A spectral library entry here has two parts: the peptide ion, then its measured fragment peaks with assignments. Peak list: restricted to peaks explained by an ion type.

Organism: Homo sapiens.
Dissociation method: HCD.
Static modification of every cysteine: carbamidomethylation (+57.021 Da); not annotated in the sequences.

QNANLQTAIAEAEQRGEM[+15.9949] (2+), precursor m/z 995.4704
101.072|12 <a1+>
166.053|7 <y1+>
186.088|11 <int NA>
225.099|8 <b2-H2O+>
226.083|14 <b2-NH3+>
243.109|25 <b2+>
296.136|6 <b3-H2O+>
297.120|15 <b3-NH3+>
314.146|19 <b3+>
410.178|10 <b4-H2O+>
411.162|38 <b4-NH3+>
428.189|20 <b4+>
508.220|10 <y4+>
513.279|6 <a5+>
523.262|9 <b5-H2O+>
524.247|64 <b5-NH3+>
541.274|18 <b5+>
636.278|19 <y5+>
652.305|15 <b6-NH3+>
669.331|8 <b6+>
753.354|16 <b7-NH3+>
765.321|18 <y6+>
772.360|7 <y7-CH4SO+>
824.393|10 <b8-NH3+>
836.358|34 <y7+>
841.417|6 <b8+>
901.404|8 <y8-CH4SO+>
937.481|6 <b9-NH3+>
965.400|36 <y8+>
972.439|24 <y9-CH4SO+>
986.464|50 <prec-H2O++>
1018.429|7 <y9-H2O+>
1036.438|100 <y9+>
1085.524|13 <y10-CH4SO+>
1149.522|50 <y10+>
1156.561|15 <y11-CH4SO+>
1220.559|46 <y11+>
1257.609|21 <y12-CH4SO+>
1303.595|7 <y12-H2O+>
1321.607|64 <y12+>
1385.667|13 <y13-CH4SO+>
1431.658|7 <y13-H2O+>
1432.646|13 <y13-NH3+>
1449.666|43 <y13+>
1562.752|13 <y14+>
1676.793|12 <y15+>
1747.839|6 <y16+>
Reliability: very strong

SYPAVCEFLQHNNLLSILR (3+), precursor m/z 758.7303
223.108|69 <a2+>
251.103|8 <b2+>
268.166|14 <int PAV>
431.229|10 <int YPAV>
488.320|15 <y4+>
540.323|11 <y9++>
601.405|19 <y5+>
675.364|100 <y17+++>
704.305|9 <int PAVCEF>
734.427|13 <y12++>
798.945|12 <y13++>
828.527|24 <y7+>
870.452|11 <y14-NH3++>
878.962|47 <y14++>
928.496|47 <y15++>
942.576|24 <y8+>
964.013|33 <y16++>
1004.025|9 <y17-NH3++>
1012.543|75 <y17++>
1079.633|29 <y9+>
1207.693|16 <y10+>
1303.758|12 <y11-NH3+>
Reliability: very strong

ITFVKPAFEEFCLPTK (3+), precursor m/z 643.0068
183.149|8 <int LP-CO>
187.144|33 <a2+>
197.128|6 <b2-H2O+>
199.108|5 <int PT>
211.144|4 <int LP>
215.139|18 <b2+>
219.149|11 <int FV-CO>
221.128|11 <int TF-CO>
228.170|10 <int VK>
247.144|5 <int FV>
249.123|21 <int TF>
327.202|6 <y3-H2O+>
344.197|7 <b3-H2O+>
345.213|43 <y3+>
348.193|7 <int TFV>
444.262|6 <int KPAF>
458.299|10 <y4+>
573.302|4 <b10-NH3++>
574.252|5 <int PAFEE>
618.329|18 <y5+>
669.822|15 <y11++>
733.871|35 <y12++>
765.397|22 <y6+>
856.937|15 <y14++>
894.439|18 <y7+>
907.463|20 <y15++>
1023.475|12 <y8+>
1170.548|11 <y9+>
1241.592|9 <y10+>
1320.628|7 <y11-H2O+>
1338.641|100 <y11+>
1466.727|6 <y12+>
Reliability: very strong

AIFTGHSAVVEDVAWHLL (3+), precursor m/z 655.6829
110.072|46 <imm. H>
120.081|40 <imm. F>
157.134|100 <a2+>
159.092|28 <imm. W>
185.129|31 <b2+>
201.124|14 <int VE-CO>
223.156|7 <int HL-CO>
229.119|10 <int VE>
245.077|6 <int ED>
245.186|6 <y2+>
251.151|29 <int HL>
324.146|31 <int WH>
344.146|18 <int VED>
382.246|63 <y3+>
395.183|33 <int AWH>
437.231|13 <int WHL>
443.208|6 <int FTGH>
508.269|19 <int AWHL>
568.325|37 <y4+>
639.363|59 <y5+>
738.429|14 <y6+>
767.384|26 <b8-H2O+>
785.395|34 <b8+>
853.460|35 <y7+>
856.466|6 <a9+>
881.949|7 <y16-H2O++>
882.445|12 <y16-H2O++ isotope>
884.465|96 <b9+>
890.955|20 <y16++>
964.495|6 <y8-H2O+>
965.497|6 <y8-H2O+ isotope>
982.501|28 <y8+>
983.527|38 <b10+>
1227.600|30 <b12+>
Reliability: very strong

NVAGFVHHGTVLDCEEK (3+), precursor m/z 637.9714
186.124|63 <a2+>
214.119|22 <b2+>
258.145|3 <y2-H2O+>
276.156|6 <y2+>
285.155|3 <b3+>
565.230|19 <y4+>
662.801|21 <y11++>
680.259|3 <y5+>
785.862|7 <y13++>
793.344|8 <y6+>
814.378|33 <y14++>
840.896|9 <y15-H2O++>
841.388|10 <y15-NH3++>
849.898|100 <y15++>
1050.478|27 <y9+>
1187.539|24 <y10+>
1423.652|5 <y12+>
Reliability: very strong